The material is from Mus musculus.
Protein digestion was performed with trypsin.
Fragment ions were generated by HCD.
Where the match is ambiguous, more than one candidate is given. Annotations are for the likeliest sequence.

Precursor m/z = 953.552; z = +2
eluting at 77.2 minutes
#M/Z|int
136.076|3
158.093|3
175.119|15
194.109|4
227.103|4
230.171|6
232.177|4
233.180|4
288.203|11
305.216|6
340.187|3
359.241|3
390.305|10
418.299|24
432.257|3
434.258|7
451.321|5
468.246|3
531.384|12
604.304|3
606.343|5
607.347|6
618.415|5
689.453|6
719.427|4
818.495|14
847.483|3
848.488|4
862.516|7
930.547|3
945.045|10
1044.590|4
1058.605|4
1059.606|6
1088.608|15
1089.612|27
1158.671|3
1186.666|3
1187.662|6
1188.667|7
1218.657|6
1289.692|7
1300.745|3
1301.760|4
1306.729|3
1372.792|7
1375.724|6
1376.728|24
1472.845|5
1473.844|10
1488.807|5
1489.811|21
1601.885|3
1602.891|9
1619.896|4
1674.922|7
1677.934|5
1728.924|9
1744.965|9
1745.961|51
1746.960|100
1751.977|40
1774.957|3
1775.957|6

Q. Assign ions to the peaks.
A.
y1+ +R	175.119
y2+ +L	288.203
y3+ +A	359.241
y7+	862.516
y9+ +PE	1088.608
y12+ +SAE	1375.724
y13+ +L	1488.807
b1+ +[TMTpro]-L	418.299
b2+ +L	531.384
b3+ +S	618.415
b4+ +A	689.453
b5+ +E	818.495
b7+ +PE	1044.590
y1-NH3+	158.093
b12-NH3+	1601.885
a1+	390.305
p-NH3++	945.045
internal-PEL	340.187
internal-PELQ	468.246
Imm-Y	136.076
whole tag	305.216

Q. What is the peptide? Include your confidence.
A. {"[TMTpro]-LLSAEPELQYVALR": "high"}

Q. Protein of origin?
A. AP-1 complex subunit beta-1 (Ap1b1, O35643), residues 291 to 304.

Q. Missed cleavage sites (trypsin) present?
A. Missed cleavages: none.

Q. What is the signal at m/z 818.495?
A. At m/z 818.495 the ion is b5+, which denotes the first 5 residues (LLSAE), charge 1+.